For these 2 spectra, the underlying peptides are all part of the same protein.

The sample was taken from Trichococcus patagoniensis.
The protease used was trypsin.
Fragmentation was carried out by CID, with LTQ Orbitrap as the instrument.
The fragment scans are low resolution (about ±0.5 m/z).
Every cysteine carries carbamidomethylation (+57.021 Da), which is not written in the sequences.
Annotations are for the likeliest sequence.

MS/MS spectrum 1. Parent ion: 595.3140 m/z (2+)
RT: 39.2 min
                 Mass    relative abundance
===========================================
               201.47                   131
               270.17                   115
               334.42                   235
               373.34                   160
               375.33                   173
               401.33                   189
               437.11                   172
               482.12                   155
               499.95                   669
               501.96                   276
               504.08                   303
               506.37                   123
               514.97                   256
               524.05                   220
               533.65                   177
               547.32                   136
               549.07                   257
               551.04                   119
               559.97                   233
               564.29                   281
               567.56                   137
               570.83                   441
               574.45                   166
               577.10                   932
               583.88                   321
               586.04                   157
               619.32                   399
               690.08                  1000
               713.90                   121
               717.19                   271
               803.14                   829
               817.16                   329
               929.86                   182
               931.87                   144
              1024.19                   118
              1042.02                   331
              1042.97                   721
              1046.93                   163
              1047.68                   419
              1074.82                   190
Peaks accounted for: 504.08 y4, 619.32 y5 +D, 690.08 y6 +A, 803.14 y7 +I, 524.05 y9^2 +DE, 499.95 b5, 570.83 b6 +A, 817.16 b8 +DM, 482.12 b5-H2O, 586.04 precursor-H2O^2
Call: AADEIADMLIK
Certainty: 0.99

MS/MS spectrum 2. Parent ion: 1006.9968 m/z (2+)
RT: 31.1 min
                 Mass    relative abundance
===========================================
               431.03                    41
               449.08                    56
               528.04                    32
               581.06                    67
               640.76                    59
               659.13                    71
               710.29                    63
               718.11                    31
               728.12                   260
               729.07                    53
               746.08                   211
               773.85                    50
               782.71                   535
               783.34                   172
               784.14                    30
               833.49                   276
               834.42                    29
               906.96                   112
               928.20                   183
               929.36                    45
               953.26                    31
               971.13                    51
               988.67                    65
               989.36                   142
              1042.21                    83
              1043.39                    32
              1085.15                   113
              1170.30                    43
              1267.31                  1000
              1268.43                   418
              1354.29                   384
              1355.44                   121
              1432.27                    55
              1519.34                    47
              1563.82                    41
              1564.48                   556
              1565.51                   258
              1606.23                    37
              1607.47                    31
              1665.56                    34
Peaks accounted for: 581.06 y5, 928.20 y8 +PSY, 1042.21 y9 +N, 1170.30 y11 +GA, 1267.31 y12 +P, 1354.29 y13 +S, 1564.48 y15 +PL, 782.71 y15^2, 1665.56 y16 +T, 833.49 y16^2, 906.96 y17^2 +F, 449.08 b4, 659.13 b6 +PL, 746.08 b7 +S, 971.13 b10 +PGA, 1085.15 b11 +N, 1432.27 b14 +PSY, 1519.34 b15 +S, 431.03 b4-H2O, 528.04 b5-H2O, 728.12 b7-H2O, 953.26 b10-H2O, 718.11 a7, 929.36 y8 13C, 1043.39 y9 13C, 1268.43 y12 13C, 1355.44 y13 13C, 1565.51 y15 13C
Call: EAFTPLSPGANPSYSSPYK
Certainty: 0.99

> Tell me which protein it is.
Formate acetyltransferase (C8U37_10680, A0A2T5IM95).

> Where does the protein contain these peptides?
AADEIADMLIK (565-575), EAFTPLSPGANPSYSSPYK (625-643).

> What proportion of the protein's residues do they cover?
30 of 756 residues (4%).